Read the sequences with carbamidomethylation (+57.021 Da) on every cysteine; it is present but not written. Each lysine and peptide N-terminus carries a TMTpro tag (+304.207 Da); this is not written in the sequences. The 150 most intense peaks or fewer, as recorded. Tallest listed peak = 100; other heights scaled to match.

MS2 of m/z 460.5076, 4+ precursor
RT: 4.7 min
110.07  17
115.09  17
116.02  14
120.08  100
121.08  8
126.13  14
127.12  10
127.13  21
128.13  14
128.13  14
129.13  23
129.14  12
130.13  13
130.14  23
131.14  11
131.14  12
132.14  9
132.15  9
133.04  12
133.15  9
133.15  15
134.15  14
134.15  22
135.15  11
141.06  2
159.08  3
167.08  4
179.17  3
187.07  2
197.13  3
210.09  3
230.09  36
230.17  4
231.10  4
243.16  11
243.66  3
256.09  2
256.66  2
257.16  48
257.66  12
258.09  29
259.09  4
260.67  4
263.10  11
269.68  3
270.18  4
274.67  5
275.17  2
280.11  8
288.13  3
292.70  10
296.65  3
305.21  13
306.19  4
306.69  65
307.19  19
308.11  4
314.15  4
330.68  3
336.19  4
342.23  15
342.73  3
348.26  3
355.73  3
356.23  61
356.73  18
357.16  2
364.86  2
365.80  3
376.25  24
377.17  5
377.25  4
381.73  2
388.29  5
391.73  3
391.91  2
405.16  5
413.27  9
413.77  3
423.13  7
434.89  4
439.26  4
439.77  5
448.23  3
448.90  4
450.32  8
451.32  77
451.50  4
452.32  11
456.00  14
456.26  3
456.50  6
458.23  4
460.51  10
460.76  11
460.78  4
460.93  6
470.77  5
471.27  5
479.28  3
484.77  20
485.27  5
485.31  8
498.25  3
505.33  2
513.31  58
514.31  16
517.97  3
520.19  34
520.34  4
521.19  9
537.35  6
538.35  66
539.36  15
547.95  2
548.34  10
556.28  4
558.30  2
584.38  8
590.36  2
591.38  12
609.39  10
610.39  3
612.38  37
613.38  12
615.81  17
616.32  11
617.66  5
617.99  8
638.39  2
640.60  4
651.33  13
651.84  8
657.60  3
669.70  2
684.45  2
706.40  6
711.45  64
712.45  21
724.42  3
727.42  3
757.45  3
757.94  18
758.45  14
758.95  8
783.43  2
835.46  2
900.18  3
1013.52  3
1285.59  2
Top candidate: AHVVPCFDASK (99%)
Elemental formula: C70[13C]14H133N17[15N]4O22S; Calculated monoisotopic mass: 1838.0006 Da; Mass error: +0.4 ppm; Backbone bonds with an ion: 9 of 10; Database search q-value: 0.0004; Taxon: Homo sapiens; Observed mass: 1838.001 Da
Assigned peaks:
* 110.07 = imm H
* 120.08 = imm F
* 121.08 = imm F M+1
* 126.13 = reporter ion
* 127.12 = reporter ion
* 127.13 = reporter ion
* 128.13 = reporter ion
* 128.13 = reporter ion
* 129.13 = reporter ion
* 129.14 = reporter ion
* 130.13 = reporter ion
* 130.14 = reporter ion
* 131.14 = reporter ion
* 131.14 = reporter ion
* 132.14 = reporter ion
* 132.15 = reporter ion
* 133.04 = imm C(cam)
* 133.15 = reporter ion
* 133.15 = reporter ion
* 134.15 = reporter ion
* 134.15 = reporter ion
* 135.15 = reporter ion
* 141.06 = int(AS-H2O)
* 159.08 = int(AS)
* 187.07 = int(DA)
* 197.13 = int(VP)
* 230.09 = int(PC-CO)
* 231.10 = int(PC-CO) M+1
* 257.16 = b2^2
* 257.66 = b2^2 M+1
* 258.09 = int(PC)
* 259.09 = int(PC) M+1
* 260.67 = y2-H2O^2
* 263.10 = int(FD)
* 269.68 = y2^2
* 280.11 = int(CF-CO)
* 305.21 = cleaved tag
* 306.69 = b3^2
* 307.19 = b3^2 M+1
* 308.11 = int(CF)
* 348.26 = a1
* 356.23 = b4^2
* 356.73 = b4^2 M+1
* 357.16 = int(VPC)
* 376.25 = b1
* 377.25 = b1 M+1
* 405.16 = int(PCF)
* 423.13 = int(CFD)
* 451.32 = y1
* 452.32 = y1 M+1
* 456.00 = parent-H2O^4
* 456.26 = parent-NH3^4
* 456.50 = parent-NH3^4 M+1
* 460.51 = parent^4
* 460.76 = parent^4 M+1
* 484.77 = b6^2
* 485.27 = b6^2 M+1
* 485.31 = a2
* 513.31 = b2
* 514.31 = b2 M+1
* 520.19 = int(PCFD)
* 520.34 = y2-H2O
* 521.19 = int(PCFD) M+1
* 538.35 = y2
* 539.36 = y2 M+1
* 558.30 = b7^2
* 584.38 = a3
* 591.38 = y3-H2O
* 609.39 = y3
* 610.39 = y3 M+1
* 612.38 = b3
* 613.38 = b3 M+1
* 615.81 = b8^2
* 616.32 = b8^2 M+1
* 651.33 = b9^2
* 651.84 = b9^2 M+1
* 706.40 = y4-H2O
* 711.45 = b4
* 712.45 = b4 M+1
* 724.42 = y4

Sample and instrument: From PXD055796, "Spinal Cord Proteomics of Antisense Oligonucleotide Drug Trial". The biological source of the sample is Homo sapiens. Sample details: run type: fraction series; material: spinal cord tissue; extract: high-pH reversed-phase peptide fraction; fraction: 05. The peptides come from proteins digested with trypsin. Instrument: Orbitrap Astral; fragmentation: HCD.